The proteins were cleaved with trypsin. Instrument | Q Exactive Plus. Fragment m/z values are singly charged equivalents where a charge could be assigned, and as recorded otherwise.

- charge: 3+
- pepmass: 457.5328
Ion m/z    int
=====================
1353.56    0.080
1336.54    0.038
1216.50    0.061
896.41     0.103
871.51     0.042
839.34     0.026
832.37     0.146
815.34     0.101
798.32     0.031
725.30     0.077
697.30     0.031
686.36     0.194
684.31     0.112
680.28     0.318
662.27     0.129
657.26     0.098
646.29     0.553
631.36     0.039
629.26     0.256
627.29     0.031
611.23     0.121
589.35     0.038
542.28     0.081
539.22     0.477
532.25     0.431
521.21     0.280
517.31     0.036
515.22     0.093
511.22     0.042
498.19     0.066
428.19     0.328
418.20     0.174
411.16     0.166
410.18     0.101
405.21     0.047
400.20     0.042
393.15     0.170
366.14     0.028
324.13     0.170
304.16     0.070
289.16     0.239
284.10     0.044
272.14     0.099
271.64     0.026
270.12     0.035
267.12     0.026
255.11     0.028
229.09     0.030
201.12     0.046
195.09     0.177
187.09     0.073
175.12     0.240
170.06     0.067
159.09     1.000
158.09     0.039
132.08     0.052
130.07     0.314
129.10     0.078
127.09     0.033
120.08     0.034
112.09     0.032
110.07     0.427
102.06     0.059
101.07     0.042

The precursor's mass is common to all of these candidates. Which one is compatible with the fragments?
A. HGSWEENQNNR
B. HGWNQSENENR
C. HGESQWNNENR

The answer is C, HGESQWNNENR. b and y ions matched in the spectrum: 3 for A, 6 for B and 12 for C.

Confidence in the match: 0.99
Fragment matches:
159.09	immonium W
646.29	y5
539.22	b5
532.25	y4
110.07	immonium H
521.21	b5-H2O
629.26	y5-NH3
175.12	y1
289.16	y2
195.09	b2
418.20	y3
393.15	b4-H2O
324.13	b3
411.16	b4
832.37	y6
815.34	y6-NH3
272.14	y2-NH3
515.22	y4-NH3
725.30	b6
1216.50	y10-NH3
102.06	immonium E
511.22	a5
101.07	immonium Q
400.20	y3-H2O
158.09	y1-NH3
112.09	immonium R-NH3
697.30	a6
229.09	int(NN)
839.34	b7